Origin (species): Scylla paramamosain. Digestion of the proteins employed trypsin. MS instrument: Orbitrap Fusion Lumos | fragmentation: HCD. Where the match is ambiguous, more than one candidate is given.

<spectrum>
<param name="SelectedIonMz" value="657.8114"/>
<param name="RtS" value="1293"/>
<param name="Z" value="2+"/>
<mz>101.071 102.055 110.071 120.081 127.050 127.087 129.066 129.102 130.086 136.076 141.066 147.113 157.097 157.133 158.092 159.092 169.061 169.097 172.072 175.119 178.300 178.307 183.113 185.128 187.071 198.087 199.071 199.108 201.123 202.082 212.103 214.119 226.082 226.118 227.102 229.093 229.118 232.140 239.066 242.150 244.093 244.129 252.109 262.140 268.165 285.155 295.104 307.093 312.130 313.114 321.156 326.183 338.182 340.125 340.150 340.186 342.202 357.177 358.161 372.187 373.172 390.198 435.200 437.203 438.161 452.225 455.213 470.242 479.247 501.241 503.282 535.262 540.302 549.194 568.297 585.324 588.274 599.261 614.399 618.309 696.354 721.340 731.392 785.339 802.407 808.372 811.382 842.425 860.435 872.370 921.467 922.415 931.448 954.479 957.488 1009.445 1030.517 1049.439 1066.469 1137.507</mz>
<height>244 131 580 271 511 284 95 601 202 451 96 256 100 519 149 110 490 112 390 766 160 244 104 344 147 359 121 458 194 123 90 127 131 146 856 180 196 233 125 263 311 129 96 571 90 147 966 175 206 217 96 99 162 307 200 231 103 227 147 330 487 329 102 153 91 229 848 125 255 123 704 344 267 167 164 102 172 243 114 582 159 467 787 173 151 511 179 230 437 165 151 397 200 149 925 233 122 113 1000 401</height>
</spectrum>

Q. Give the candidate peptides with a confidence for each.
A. EGGNPELDLQDK
Estimated confidence: confident
Close rivals: none found

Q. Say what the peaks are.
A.
101.07 → immonium Q
102.06 → a1+
129.10 → y1-H2O+
130.09 → y1-NH3+
147.11 → y1+
169.06 → b2-H2O+
187.07 → b2+
226.08 → b3-H2O+
229.09 → int. GGN
244.09 → b3+
244.13 → y2-H2O+
262.14 → y2+
340.13 → b4-H2O+
340.15 → int. ELD-H2O
340.19 → int. PEL
342.20 → int. LDL
357.18 → int. DLQ
358.16 → int. ELD
372.19 → y3-H2O+
373.17 → y3-NH3+
390.20 → y3+
438.16 → b5-NH3+
455.21 → int. PELD
470.24 → y8-H2O++
479.25 → y8++
503.28 → y4+
568.30 → int. PELDL
618.31 → y5+
696.35 → int. PELDLQ
731.39 → y6+
842.43 → y7-H2O+
860.44 → y7+
957.49 → y8+

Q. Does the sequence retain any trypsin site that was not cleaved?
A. None present.

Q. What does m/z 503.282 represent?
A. The signal at m/z 503.282 is annotated y4+: the last 4 residues (LQDK), charge 1+.

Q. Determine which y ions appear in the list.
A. y1, y2, y3, y4, y5, y6, y7 and y8.